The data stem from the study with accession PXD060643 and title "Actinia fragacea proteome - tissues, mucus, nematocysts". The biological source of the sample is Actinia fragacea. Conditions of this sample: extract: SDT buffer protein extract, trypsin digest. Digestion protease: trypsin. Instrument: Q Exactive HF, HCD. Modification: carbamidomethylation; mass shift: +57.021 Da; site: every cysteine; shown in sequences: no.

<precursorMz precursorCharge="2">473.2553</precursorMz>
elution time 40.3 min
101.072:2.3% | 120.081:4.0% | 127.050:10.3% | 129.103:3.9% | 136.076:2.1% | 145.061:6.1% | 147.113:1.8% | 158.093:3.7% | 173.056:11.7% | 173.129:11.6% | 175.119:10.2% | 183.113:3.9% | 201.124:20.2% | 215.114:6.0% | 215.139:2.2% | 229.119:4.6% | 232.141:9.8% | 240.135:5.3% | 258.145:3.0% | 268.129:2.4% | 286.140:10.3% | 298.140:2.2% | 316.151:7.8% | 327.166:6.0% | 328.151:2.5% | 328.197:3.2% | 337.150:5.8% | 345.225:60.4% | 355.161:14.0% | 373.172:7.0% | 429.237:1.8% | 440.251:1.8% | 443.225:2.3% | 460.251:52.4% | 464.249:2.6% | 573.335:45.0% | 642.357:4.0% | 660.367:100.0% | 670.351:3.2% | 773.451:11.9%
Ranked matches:
- GDLSIDIGR 0.99
Bond coverage: 7 of 8
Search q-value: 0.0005
Ions assigned: 145.06 a2, 158.09 y1-NH3, 173.06 b2, 173.13 int LS-CO, 175.12 y1, 183.11 int LS-H2O, 201.12 int LS, 215.11 y2-NH3, 229.12 int DL, 232.14 y2, 258.15 a3, 268.13 b3-H2O, 286.14 b3, 298.14 int DLS-H2O, 316.15 int DLS, 328.20 y3-NH3, 345.23 y3, 355.16 b4-H2O, 373.17 b4, 429.24 int DLSI, 443.23 y4-NH3, 460.25 y4, 464.25 prec-H2O++, 573.34 y5, 642.36 y6-H2O, 660.37 y6, 773.45 y7